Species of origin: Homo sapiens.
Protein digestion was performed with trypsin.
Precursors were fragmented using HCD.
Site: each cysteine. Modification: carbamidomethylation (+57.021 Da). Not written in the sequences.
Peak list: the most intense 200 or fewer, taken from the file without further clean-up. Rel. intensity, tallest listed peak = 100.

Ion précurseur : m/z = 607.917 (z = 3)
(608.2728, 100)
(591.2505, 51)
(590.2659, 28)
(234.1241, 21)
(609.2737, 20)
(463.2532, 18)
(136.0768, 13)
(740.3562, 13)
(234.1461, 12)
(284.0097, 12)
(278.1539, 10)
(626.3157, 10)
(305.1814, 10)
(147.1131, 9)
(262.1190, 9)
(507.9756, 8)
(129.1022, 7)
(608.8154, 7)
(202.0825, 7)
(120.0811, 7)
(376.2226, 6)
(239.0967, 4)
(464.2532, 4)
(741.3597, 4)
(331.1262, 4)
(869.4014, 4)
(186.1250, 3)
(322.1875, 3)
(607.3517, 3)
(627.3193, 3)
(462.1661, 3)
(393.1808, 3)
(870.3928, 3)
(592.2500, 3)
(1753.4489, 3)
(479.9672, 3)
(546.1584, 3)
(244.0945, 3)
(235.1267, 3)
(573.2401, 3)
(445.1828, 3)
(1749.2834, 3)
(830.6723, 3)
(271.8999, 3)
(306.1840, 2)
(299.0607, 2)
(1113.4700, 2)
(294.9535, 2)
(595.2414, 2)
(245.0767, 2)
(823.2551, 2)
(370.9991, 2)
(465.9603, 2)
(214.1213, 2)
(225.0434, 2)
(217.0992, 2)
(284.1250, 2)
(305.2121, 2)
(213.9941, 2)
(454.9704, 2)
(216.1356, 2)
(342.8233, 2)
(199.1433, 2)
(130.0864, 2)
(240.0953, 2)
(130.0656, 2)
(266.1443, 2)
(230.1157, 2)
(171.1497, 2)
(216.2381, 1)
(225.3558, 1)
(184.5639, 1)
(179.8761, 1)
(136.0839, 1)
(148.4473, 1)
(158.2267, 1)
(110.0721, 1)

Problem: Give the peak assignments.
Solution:
y1 +K: 147.11
y2 +S: 234.15
y3 +A: 305.18
y4 +A: 376.22
y5 +S: 463.25
y6 +Y: 626.32
y7 +N: 740.36
y8 +E: 869.40
y10 +DE: 1113.47
b2 +NF: 262.12
y1-18: 129.10
y1-17: 130.09
y2-18: 216.14
b4-18: 445.18
a2: 234.12
int. SAA: 230.12
int. YSAA: 393.18
Imm-F: 120.08
Imm-Y: 136.08
a2 13C: 235.13
y3 13C: 306.18
y5 13C: 464.25
y6 13C: 627.32
y7 13C: 741.36

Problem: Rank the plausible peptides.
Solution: NFSNMDDEENYSAASK 99%

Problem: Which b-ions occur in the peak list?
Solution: b2.

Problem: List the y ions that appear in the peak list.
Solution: y1, y2, y3, y4, y5, y6, y7, y8 and y10.

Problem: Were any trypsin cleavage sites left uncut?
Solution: No, none.

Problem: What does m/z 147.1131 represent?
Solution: Ion y1 is the peak at m/z 147.1131: the last residue (K), charge 1+.